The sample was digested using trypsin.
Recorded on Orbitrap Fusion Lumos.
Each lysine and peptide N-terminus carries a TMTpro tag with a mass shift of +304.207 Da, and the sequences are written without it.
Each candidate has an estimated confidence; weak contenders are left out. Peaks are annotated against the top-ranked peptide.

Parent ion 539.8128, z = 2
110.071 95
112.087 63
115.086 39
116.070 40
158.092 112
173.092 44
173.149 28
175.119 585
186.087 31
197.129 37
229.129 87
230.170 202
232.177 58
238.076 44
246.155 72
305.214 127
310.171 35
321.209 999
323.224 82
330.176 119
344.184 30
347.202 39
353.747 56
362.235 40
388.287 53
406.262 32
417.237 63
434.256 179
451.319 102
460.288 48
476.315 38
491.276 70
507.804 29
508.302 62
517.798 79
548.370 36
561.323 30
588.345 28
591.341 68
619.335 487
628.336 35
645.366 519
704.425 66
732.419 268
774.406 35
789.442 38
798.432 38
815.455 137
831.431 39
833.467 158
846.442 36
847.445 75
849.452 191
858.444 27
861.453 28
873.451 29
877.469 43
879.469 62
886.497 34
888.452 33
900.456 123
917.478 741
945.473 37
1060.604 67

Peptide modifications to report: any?
No modification to report.

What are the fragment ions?
  175.119 y1
  645.366 y6
  619.335 b3
  732.419 b4
  434.256 b1
  833.467 b5
  815.455 b5-H2O
  305.214 whole tag
  330.176 y3-NH3
  158.092 y1-NH3
  229.129 y2-NH3
  246.155 y2
  491.276 b2
  591.341 a3
  704.425 a4
  112.087 Imm-R-NH3
  460.288 y4
  173.092 internal TA
  347.202 y3
  628.336 y6-NH3
  886.497 b6-H2O
  406.262 a1
  186.087 internal GQ
  588.345 y5

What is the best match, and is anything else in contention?
1. EGQLTAR [0.99]